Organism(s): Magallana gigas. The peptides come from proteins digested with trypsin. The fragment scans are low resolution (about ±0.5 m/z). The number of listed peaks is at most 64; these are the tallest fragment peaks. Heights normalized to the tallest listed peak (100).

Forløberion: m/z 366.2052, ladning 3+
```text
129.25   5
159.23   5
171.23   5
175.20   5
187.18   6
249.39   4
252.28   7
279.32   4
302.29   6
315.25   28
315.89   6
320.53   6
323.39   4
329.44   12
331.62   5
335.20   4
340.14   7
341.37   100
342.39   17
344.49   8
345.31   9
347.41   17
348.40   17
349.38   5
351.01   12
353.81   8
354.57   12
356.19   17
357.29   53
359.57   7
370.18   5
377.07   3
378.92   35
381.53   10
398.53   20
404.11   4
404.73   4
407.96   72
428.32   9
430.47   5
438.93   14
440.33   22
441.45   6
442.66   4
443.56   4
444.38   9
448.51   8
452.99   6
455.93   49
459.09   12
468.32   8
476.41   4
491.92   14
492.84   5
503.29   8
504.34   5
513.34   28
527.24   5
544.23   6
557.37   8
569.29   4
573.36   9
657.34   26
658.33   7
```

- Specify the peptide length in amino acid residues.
  A total of 10 residues.

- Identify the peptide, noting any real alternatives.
  ADDNKIVPPK (secure, 99%)

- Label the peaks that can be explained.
  440.33: y4, 398.53: y7++, 455.93: y8++, 513.34: y9++, 187.18: b2, 544.23: b5, 657.34: b6, 329.44: b6++, 378.92: b7++, 341.37: y3 or y6++, 441.45: y4 iso1, 658.33: b6 iso1